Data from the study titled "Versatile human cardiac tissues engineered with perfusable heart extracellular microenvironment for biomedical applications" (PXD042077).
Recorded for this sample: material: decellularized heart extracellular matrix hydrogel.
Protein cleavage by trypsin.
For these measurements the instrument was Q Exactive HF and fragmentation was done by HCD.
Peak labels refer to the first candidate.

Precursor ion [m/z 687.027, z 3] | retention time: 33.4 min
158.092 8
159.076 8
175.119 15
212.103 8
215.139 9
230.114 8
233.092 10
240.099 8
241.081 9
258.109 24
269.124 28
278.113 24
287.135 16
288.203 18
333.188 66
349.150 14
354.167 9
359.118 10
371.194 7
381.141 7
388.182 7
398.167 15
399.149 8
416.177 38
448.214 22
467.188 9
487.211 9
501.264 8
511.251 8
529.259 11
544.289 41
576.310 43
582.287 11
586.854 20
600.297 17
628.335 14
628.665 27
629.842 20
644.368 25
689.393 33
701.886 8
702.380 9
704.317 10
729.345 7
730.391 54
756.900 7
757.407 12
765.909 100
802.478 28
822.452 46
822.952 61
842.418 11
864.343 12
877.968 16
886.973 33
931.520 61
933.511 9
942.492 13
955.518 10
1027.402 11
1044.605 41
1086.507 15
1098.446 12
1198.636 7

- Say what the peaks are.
  175.119 → y1 +R
333.188 → y3 +GT
448.214 → y4 +D
576.310 → y5 +K
689.393 → y6 +I
802.478 → y7 +L
931.520 → y8 +E
1044.605 → y9 +I
586.854 → y10^2 +K
644.368 → y11^2 +D
701.886 → y12^2 +D
730.391 → y13^2 +G
765.909 → y14^2 +A
822.452 → y15^2 +I
886.973 → y16^2 +E
159.076 → b2 +GT
287.135 → b3 +Q
416.177 → b4 +E
529.259 → b5 +I
600.297 → b6 +A
158.092 → y1-NH3
756.900 → y14-H2O^2
877.968 → y16-H2O^2
942.492 → y17-NH3^2
269.124 → b3-H2O
398.167 → b4-H2O
399.149 → b4-NH3
511.251 → b5-H2O
582.287 → b6-H2O
388.182 → a4
501.264 → a5
212.103 → internal-TQ-H2O
230.114 → internal-TQ
240.099 → internal-QE-H2O
258.109 → internal-QE
359.118 → internal-AGDD
371.194 → internal-QEI
757.407 → y14-H2O^2 M+1
822.952 → y15^2 M+1

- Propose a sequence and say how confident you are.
  1) GTQEIAGDDKIELIKDGTR (0.99)